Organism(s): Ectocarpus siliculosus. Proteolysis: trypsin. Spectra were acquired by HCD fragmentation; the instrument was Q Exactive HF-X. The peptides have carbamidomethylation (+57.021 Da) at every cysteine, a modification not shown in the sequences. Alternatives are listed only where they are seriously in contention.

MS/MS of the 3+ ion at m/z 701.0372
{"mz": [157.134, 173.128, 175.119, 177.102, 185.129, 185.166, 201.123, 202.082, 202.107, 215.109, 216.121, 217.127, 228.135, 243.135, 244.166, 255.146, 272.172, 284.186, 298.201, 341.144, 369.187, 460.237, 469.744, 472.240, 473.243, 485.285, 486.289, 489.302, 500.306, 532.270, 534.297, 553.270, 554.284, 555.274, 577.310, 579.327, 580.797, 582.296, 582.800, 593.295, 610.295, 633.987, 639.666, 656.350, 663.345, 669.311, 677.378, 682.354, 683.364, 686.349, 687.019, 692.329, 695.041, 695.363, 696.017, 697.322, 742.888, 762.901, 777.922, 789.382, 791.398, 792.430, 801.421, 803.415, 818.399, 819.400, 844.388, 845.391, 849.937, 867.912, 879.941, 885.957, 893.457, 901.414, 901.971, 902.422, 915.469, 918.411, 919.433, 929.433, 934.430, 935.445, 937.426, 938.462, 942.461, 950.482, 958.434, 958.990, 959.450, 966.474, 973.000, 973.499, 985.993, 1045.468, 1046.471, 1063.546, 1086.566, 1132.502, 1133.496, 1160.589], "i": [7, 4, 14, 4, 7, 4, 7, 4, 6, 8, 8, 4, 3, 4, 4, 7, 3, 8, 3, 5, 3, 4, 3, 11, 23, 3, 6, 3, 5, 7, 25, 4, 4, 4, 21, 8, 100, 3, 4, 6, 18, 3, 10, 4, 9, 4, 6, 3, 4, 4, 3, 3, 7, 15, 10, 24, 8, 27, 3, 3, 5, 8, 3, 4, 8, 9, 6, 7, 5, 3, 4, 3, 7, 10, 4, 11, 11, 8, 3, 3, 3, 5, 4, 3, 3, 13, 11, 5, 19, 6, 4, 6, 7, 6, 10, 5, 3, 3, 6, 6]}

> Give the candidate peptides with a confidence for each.
LANSDVMGRPIRVDYAAPR
Certainty: confident, 99%

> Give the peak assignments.
157.134,a2
175.119,y1
185.129,b2
255.146,y2-NH3
272.172,y2
577.310,y5
579.327,y10^2
639.666,y17^3
663.345,y18^3
677.378,y12-NH3^2
695.041,precursor-H2O^3
695.363,precursor-NH3^3
742.888,y13-NH3^2
762.901,b14^2
791.398,y7
792.430,y14-NH3^2
849.937,y15-NH3^2
893.457,y16-NH3^2
901.971,y16^2
915.469,b17^2
950.482,y17-NH3^2
958.990,y17^2
985.993,y18-NH3^2